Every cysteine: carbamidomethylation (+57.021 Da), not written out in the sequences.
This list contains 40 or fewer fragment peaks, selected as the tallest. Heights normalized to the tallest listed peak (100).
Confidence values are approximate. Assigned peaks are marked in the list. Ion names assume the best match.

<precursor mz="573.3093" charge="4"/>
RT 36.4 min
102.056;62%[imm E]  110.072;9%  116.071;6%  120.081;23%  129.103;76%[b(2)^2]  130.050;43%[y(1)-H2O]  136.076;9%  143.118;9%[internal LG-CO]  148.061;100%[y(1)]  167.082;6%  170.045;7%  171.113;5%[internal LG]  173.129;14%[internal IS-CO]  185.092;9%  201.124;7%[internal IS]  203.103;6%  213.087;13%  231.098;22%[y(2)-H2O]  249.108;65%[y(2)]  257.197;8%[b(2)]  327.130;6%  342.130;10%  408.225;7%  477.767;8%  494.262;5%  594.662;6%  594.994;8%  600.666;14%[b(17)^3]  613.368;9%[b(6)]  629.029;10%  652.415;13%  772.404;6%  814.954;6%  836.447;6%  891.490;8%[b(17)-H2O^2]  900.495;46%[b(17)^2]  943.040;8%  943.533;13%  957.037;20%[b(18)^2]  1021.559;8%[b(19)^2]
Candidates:
1. KKALGDKMSGLERQISGLETE (90%)
Molecular formula: C96H168N28O34S
Mass error: +3.6 ppm
Matched intensity: 72%
Bonds covered: 6 of 20
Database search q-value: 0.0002

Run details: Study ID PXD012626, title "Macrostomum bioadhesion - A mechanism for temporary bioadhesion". Biological source: Macrostomum lignano. Digestion enzyme: Lys-N. Instrument = Q Exactive; fragmentation = HCD.